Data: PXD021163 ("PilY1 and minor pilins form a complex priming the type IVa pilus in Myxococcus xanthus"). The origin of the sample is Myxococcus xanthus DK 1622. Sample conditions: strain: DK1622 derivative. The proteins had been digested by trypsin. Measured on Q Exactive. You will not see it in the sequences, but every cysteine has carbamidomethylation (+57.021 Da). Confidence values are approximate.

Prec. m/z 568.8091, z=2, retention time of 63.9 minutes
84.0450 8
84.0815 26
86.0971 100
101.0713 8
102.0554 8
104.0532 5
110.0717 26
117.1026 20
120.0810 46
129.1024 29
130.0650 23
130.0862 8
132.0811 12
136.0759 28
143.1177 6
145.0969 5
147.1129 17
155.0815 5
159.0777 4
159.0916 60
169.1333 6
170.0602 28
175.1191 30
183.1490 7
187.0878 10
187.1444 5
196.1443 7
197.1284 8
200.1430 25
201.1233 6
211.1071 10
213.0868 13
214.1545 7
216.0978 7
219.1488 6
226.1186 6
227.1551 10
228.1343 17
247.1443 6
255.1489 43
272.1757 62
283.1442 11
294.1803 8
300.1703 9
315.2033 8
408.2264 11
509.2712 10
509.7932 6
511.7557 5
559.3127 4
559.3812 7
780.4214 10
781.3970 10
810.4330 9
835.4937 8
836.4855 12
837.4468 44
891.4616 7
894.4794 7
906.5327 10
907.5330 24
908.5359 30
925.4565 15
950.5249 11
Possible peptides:
1. WLGGTLTNFK	99%
Chemical formula: C54H81N13O14; Monoisotopic mass: 1135.6026 Da; Bonds covered: 7 of 9; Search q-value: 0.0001; From protein: Small ribosomal subunit protein uS2 (rpsB, Q1D1H9); Organism: Myxococcus xanthus; Residues the ladder does not order: G4-L6
Assignments: 84.0815: imm K-NH3, 86.0971: imm L/I, 120.0810: imm F, 129.1024: y1-H2O, 130.0862: y1-NH3, 147.1129: y1, 159.0916: imm W, 216.0978: internal-GGT, 228.1343: internal-LGG, 272.1757: a2, 294.1803: y2, 300.1703: b2, 408.2264: y3, 509.2712: y4, 780.4214: y7, 837.4468: y8, 950.5249: y9